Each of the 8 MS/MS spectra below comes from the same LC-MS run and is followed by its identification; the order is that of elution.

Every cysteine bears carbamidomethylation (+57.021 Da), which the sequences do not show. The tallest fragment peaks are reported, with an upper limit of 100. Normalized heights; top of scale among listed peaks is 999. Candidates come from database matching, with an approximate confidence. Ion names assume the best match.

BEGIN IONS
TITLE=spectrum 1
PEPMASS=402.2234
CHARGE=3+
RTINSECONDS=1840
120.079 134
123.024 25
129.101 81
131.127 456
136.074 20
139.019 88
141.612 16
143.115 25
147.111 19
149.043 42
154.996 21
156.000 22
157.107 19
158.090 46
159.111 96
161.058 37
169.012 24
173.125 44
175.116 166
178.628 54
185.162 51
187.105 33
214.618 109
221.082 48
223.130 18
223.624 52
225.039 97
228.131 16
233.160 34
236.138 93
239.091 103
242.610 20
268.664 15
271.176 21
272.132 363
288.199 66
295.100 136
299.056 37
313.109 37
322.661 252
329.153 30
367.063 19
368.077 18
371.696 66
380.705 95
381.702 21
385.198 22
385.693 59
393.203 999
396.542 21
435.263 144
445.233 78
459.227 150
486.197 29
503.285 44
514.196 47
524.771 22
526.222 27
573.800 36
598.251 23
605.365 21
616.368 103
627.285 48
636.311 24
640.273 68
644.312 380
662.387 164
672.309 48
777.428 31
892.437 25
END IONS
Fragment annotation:
m/z 120.079: imm(F)
m/z 157.107: b2^2+
m/z 158.090: y1-17
m/z 175.116: y1
m/z 214.618: b3^2+
m/z 228.131: int(GGL)
m/z 271.176: y2-17
m/z 272.132: b4^2+
m/z 288.199: y2
m/z 329.153: b6^2+
m/z 385.693: b7^2+
m/z 396.542: prec-17^3+
m/z 435.263: y3
m/z 459.227: b8^2+
m/z 524.771: y9^2+
m/z 526.222: b4-17
m/z 605.365: y5
m/z 640.273: b6-17
m/z 662.387: y6
m/z 892.437: y8
Call: RRDDGGLFLR
Confidence in the match: high, 99%
Other contenders: none in contention
Formula: C51H85N19O15
Calculated monoisotopic mass: 1203.6473 Da
Bond coverage: 9 of 9
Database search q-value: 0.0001

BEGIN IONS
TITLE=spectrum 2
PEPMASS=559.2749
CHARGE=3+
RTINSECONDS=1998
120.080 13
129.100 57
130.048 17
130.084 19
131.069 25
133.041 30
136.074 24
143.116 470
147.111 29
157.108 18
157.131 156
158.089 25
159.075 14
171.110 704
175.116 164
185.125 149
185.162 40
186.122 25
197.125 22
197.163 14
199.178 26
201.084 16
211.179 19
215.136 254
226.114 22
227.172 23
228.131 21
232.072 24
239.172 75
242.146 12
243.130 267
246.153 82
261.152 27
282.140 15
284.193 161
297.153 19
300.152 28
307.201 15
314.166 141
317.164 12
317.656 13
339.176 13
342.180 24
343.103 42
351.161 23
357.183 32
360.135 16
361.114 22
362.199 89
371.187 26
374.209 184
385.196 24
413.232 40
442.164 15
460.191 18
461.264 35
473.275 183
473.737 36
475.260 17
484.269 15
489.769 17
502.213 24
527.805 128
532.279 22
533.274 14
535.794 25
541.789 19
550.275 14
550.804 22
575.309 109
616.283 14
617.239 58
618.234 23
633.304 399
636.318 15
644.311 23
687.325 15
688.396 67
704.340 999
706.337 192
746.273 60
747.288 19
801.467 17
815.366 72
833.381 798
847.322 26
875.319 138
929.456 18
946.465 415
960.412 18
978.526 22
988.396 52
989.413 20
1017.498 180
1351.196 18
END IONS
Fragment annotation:
m/z 129.100: y1-18
m/z 130.084: y1-17
m/z 133.041: imm(C(cam))
m/z 147.111: y1
m/z 261.152: y2
m/z 342.180: b3
m/z 362.199: y3
m/z 461.264: y4
m/z 502.213: b4
m/z 575.309: y5
m/z 617.239: b5
m/z 688.396: y6
m/z 746.273: b6
m/z 801.467: y7
m/z 847.322: a7
m/z 875.319: b7
m/z 960.412: a8
m/z 988.396: b8
Call: RGQCDEELINVTNK
Confidence in the match: fairly high, 90%
Other contenders: none in contention
Formula: C67H114N22O26S
Calculated monoisotopic mass: 1674.7995 Da
Bond coverage: 11 of 13
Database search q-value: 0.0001
Further peaks fit a co-eluting peptide: VALEACVQAR, charge 2, m/z 558.79; its peaks: b2 171.110, y1 175.116, y2 246.153, b3 284.193, y3 374.209, b4 413.232, y4 473.275, b5 484.269, y5 633.304, y6 704.340, y7 833.381, y8 946.465, y9 1017.498

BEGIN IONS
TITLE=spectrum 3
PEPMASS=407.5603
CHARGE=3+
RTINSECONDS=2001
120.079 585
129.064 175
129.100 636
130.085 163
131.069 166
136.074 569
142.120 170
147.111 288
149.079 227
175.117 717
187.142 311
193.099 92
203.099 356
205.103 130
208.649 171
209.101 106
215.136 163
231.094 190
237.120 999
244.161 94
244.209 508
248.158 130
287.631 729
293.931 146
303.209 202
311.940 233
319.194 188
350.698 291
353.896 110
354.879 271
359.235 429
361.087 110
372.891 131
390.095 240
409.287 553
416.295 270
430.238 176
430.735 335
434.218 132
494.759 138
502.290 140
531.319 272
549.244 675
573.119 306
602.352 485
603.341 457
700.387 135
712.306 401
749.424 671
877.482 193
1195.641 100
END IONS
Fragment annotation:
m/z 120.079: imm(F)
m/z 175.117: y1
m/z 187.142: a2
m/z 208.649: y3^2+
m/z 215.136: b2
m/z 303.209: y2
m/z 416.295: y3
m/z 430.238: y7-18^2+
m/z 430.735: y7-17^2+
m/z 494.759: y8-18^2+
m/z 531.319: y4
m/z 602.352: y5
m/z 749.424: y6
m/z 877.482: y7
Call: ITEQFADLKR
Confidence in the match: high, 99%
Other contenders: none in contention
Formula: C54H89N15O17
Calculated monoisotopic mass: 1219.6561 Da
Bond coverage: 8 of 9
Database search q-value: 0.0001

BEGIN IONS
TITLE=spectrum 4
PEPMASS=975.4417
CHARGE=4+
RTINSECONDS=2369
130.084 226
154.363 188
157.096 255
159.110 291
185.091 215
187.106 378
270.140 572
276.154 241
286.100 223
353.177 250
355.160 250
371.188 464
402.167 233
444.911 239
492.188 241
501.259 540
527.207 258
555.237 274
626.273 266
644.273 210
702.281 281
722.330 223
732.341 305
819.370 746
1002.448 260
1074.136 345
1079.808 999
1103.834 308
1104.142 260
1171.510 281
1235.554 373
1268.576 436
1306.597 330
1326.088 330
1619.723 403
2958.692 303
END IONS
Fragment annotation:
m/z 130.084: y1-17
m/z 157.096: int(SP-28)
m/z 159.110: a2
m/z 185.091: int(SP)
m/z 187.106: b2
m/z 270.140: b3-18
m/z 276.154: y2
m/z 371.188: b4-18
m/z 501.259: y4
m/z 644.273: b7-18
m/z 722.330: y14^2+
m/z 732.341: y7
m/z 819.370: y8
m/z 1079.808: y32^3+
m/z 1235.554: y12
m/z 1268.576: y25^2+
m/z 1306.597: y13
m/z 1326.088: y26^2+
Call: VSTTSDAPTSDSVDTSIDKSTEGSSHASSEISGSSPQEK
Confidence in the match: fairly high, 90%
Other contenders: none in contention
Formula: C155H252N44O73
Calculated monoisotopic mass: 3897.7359 Da
Bond coverage: 11 of 38
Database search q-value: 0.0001

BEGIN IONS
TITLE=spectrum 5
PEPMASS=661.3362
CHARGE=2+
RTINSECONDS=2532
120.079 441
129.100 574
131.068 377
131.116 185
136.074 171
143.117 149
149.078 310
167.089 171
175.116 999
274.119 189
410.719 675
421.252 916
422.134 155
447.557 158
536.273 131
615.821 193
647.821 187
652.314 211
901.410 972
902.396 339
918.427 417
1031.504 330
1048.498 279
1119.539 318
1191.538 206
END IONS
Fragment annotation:
m/z 120.079: imm(F)
m/z 175.116: y1
m/z 274.119: b2
m/z 410.719: y6^2+
m/z 421.252: y3
m/z 536.273: y4
m/z 652.314: prec-18^2+
m/z 901.410: b7
m/z 918.427: y7-17
m/z 1031.504: y8-17
m/z 1191.538: y9-17
Call: LCLDRQDFVR
Confidence in the match: high, 99%
Other contenders: none in contention
Formula: C56H92N18O17S
Calculated monoisotopic mass: 1320.6609 Da
Bond coverage: 5 of 9
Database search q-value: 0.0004

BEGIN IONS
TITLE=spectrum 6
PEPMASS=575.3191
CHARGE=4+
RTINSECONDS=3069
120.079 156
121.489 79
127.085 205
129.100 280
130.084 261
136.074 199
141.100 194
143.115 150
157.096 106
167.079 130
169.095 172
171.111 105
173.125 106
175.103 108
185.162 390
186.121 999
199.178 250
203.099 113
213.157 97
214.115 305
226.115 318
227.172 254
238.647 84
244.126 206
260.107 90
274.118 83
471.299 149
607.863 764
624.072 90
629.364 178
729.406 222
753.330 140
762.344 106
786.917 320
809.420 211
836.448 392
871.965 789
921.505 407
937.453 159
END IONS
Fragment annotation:
m/z 129.100: int(VG-28)
m/z 136.074: imm(Y)
m/z 143.115: int(VA-28)
m/z 157.096: int(VG)
m/z 171.111: int(VA)
m/z 186.121: a2
m/z 214.115: b2
m/z 226.115: int(VGS-18)
m/z 244.126: int(VGS)
m/z 607.863: y10^2+
m/z 729.406: y12^2+
m/z 786.917: y13^2+
m/z 836.448: y14^2+
m/z 871.965: y15^2+
m/z 921.505: y16^2+
Call: NVGSVVAVDQDPKTRYPVVVR
Confidence in the match: fairly high, 90%
Other contenders: none in contention
Formula: C101H168N30O31
Calculated monoisotopic mass: 2297.2492 Da
Bond coverage: 7 of 20
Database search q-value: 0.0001

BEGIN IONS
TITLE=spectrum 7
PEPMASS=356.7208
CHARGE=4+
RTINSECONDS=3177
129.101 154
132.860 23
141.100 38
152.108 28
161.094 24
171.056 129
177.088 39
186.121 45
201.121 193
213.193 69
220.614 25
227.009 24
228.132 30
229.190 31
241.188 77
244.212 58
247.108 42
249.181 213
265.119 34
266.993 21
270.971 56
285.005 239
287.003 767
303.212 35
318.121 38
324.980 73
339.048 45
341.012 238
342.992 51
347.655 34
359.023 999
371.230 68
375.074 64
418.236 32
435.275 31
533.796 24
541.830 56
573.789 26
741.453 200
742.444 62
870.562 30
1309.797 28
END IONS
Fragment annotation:
m/z 129.101: y1-18
m/z 152.108: y2^2+
m/z 201.121: a2
m/z 303.212: y2
m/z 371.230: y6^2+
m/z 418.236: y3
m/z 435.275: y7^2+
m/z 541.830: y9^2+
m/z 741.453: y6
Call: DIINVKPLIDRK
Confidence in the match: fairly high, 90%
Other contenders: none in contention
Formula: C64H114N18O18
Calculated monoisotopic mass: 1422.8558 Da
Bond coverage: 5 of 11
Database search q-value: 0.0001

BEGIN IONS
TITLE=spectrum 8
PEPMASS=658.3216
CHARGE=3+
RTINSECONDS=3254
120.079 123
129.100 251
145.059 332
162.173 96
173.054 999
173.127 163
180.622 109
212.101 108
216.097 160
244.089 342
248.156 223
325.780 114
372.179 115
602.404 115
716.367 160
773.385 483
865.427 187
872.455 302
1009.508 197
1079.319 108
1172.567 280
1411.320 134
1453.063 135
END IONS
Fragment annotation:
m/z 129.100: y1-18
m/z 145.059: a2
m/z 173.054: b2
m/z 216.097: a3
m/z 244.089: b3
m/z 248.156: y2
m/z 716.367: y6
m/z 773.385: y7
m/z 865.427: y17^2+
m/z 872.455: y8
m/z 1009.508: y9
m/z 1172.567: y10
Call: DGASGGVASVYHVGPQGWTK
Confidence in the match: fairly high, 90%
Other contenders: none in contention
Formula: C87H129N25O28
Calculated monoisotopic mass: 1971.9439 Da
Bond coverage: 8 of 19
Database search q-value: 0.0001

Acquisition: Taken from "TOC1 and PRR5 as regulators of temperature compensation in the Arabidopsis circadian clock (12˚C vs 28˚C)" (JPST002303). Sample species: Arabidopsis thaliana. The protease here was trypsin. Acquired on Orbitrap Exploris 480 with HCD.